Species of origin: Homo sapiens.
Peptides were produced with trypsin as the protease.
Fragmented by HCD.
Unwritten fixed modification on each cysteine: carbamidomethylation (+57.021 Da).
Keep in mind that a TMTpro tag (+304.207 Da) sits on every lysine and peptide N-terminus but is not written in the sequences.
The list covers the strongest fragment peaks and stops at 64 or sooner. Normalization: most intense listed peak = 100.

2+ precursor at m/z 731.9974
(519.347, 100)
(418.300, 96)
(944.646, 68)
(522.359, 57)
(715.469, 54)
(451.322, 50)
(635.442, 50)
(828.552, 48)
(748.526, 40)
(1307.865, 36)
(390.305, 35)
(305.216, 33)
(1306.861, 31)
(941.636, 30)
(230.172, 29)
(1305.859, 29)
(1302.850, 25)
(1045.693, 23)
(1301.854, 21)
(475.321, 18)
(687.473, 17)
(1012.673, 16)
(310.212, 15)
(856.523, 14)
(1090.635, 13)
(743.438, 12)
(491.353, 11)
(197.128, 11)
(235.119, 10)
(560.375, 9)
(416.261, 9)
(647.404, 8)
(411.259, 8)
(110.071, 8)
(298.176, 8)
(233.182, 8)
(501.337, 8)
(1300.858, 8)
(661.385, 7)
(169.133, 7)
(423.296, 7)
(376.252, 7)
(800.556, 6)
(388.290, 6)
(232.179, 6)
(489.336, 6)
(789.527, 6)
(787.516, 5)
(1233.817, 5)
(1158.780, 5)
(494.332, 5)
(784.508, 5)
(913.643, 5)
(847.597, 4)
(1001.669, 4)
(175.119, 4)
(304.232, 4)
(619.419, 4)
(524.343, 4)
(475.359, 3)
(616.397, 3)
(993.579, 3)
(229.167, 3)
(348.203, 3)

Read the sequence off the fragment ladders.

In neutral form, the 2+ precursor at m/z 731.9974 has a mass of 1461.980 Da.

Stepping through the y ions from the C-terminus, beginning from water plus a proton (19.018):
y1 451.322: +432.304 = K(+304.21)
y2 522.359: +71.037 = A
y3 635.442: +113.083 = L/I
y4 748.526: +113.084 = L/I
y5 847.597: +99.071 = V
y6 944.646: +97.049 = P
y7 1045.693: +101.047 = T
Mass difference, last y ion to MH+: 417.29 = L/I with the terminal +304.21

From a start of one proton (1.007), the b ions read from the N-terminal end:
b1 418.300: +417.293 = L/I with the terminal +304.21
b2 519.347: +101.047 = T
b3 616.397: +97.050 = P
b4 715.469: +99.072 = V
b5 828.552: +113.083 = L/I
b6 941.636: +113.084 = L/I
b7 1012.673: +71.037 = A
Step from the final b ion to the whole peptide (MH+ - H2O): 432.30 = K(+304.21)

Answer: the peptide is LTPVLLAK, with calculated mass 1461.978 Da. Note that the steps do not separate L from I.

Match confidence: 99%
Annotation:
mz,ion
169.133,internal PV-CO
197.128,internal PV
298.176,internal TPV
305.216,cleaved tag
310.212,internal PVL
390.305,a1
411.259,internal TPVL
418.300,b1
423.296,internal PVLL
451.322,y1
491.353,a2
494.332,internal PVLLA
501.337,b2-H2O
519.347,b2
522.359,y2
616.397,b3
635.442,y3
687.473,a4
715.469,b4
748.526,y4
800.556,a5
828.552,b5
847.597,y5
913.643,a6
941.636,b6
944.646,y6
1012.673,b7
1045.693,y7